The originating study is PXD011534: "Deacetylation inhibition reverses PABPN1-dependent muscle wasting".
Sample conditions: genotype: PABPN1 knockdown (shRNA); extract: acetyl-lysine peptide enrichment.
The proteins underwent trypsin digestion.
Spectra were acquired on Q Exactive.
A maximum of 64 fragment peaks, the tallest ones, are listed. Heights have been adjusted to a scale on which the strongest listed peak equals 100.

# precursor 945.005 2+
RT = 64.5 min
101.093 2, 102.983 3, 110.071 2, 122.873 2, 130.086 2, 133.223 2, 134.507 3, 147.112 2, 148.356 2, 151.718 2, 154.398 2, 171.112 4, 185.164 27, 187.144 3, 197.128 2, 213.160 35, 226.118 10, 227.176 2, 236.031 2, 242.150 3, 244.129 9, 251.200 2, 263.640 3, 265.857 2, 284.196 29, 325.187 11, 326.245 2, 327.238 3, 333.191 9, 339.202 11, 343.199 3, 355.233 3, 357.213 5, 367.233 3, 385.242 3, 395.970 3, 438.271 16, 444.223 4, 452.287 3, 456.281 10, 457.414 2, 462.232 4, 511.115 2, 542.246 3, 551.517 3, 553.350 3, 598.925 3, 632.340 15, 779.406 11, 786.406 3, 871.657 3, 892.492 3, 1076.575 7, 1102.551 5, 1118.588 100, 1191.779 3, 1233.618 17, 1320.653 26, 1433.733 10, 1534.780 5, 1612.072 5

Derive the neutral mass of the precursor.
1887.995 Da; that is (m/z − 1.00728) times 2.

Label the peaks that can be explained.
  147.11 y1+
  333.19 y2+
  462.23 y3+
  632.34 y4+
  779.41 y5+
  892.49 y6+
  1118.59 y8+
  1233.62 y9+
  1320.65 y10+
  1433.73 y11+
  1534.78 y12+
  213.16 b2+
  284.20 b3+
  355.23 b4+
  456.28 b5+
  130.09 y1-NH3+
  444.22 y3-H2O+
  438.27 b5-H2O+
  185.16 a2+
  327.24 a4+
  171.11 int. VA
  226.12 int. AAT-H2O
  242.15 int. VAA
  244.13 int. AAT
  343.20 int. VAAT
  357.21 int. AATL
  786.41 int. PELFK(+42.01)E

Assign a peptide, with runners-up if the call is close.
1) IVAATLSDPELFK(+42.01)EWK | 0.99